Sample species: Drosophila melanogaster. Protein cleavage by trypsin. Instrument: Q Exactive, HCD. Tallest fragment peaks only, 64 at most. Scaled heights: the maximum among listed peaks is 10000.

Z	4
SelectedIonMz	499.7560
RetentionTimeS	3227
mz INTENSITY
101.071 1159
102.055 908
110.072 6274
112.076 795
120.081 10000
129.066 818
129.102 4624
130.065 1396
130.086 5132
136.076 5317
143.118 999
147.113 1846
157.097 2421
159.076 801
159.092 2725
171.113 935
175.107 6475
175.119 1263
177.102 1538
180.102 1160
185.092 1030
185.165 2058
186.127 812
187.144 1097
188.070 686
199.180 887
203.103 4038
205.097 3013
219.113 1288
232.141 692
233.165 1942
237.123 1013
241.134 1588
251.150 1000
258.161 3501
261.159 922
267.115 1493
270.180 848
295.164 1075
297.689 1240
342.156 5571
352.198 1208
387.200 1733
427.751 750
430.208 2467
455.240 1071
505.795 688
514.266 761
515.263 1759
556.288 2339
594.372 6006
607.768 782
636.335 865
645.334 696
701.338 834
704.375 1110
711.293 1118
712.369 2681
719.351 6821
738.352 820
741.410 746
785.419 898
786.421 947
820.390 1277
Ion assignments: {"102.055": "immonium E", "110.072": "immonium H", "120.081": "immonium F", "175.119": "y1", "270.180": "int(GVL)", "297.689": "y5++", "427.751": "y7++", "505.795": "y9++", "594.372": "y5", "711.293": "b6", "741.410": "y6"}
Ranking:
1) ISHEDEFGAGVLM[Oxidation]PPKPR (confidence 90%)
Modified residues: oxidation on M13; Precursor error: +3.3 ppm; Intensity explained: 23%; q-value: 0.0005; Protein: Zinc finger protein 1 (zfh1, P28166); Taxon: Drosophila melanogaster